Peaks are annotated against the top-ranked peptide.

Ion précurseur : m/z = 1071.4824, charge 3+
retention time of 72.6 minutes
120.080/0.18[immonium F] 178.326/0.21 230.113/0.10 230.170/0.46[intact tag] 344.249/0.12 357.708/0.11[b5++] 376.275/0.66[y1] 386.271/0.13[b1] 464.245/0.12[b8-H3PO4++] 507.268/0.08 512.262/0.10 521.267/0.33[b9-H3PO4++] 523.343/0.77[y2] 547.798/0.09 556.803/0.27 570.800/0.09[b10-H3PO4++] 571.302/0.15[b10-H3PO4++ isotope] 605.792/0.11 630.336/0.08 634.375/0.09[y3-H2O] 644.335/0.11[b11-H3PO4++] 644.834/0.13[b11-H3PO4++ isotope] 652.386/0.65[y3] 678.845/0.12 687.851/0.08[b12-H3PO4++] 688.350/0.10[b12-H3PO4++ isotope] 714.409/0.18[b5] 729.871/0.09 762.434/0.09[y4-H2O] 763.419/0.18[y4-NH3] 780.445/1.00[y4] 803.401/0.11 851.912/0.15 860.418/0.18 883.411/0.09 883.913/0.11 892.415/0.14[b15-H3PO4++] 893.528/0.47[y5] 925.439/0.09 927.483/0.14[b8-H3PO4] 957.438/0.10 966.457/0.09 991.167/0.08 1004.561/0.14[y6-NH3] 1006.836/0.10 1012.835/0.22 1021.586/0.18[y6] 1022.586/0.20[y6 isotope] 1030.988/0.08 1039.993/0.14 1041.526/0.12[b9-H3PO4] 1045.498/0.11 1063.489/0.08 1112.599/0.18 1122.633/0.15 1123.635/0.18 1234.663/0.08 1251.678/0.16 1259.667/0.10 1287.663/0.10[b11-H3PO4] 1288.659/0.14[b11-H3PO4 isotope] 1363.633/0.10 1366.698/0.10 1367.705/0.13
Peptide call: (tmt)-RAGAEGSS(ph)NVFSM(ox)FDQT(ph)QIQEFK(tmt) isolated at M+1 [more likely than not, 65%] / (tmt)-RAGAEGS(ph)SNVFSM(ox)FDQT(ph)QIQEFK(tmt) isolated at M+1 [less likely, 20%] / (tmt)-RAGAEGSS(ph)NVFS(ph)M(ox)FDQTQIQEFK(tmt) isolated at M+1 [less likely, 10%]
Too few site-determining ions to place the modification firmly.
From protein: Myosin regulatory light chain 11 (Myl11, P97457)
Position in protein: 9-31

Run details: The analysed material came from Mus musculus. The sample: strain: C57BL/6J; material: quadriceps muscle; extract: TiO2 phosphopeptide enrichment (acetyl-lysine flow-through); sex: female; mixed groups: young, aged, aged + Corylin, pooled reference. The peptides result from digestion with trypsin. Acquired on Orbitrap Fusion Lumos.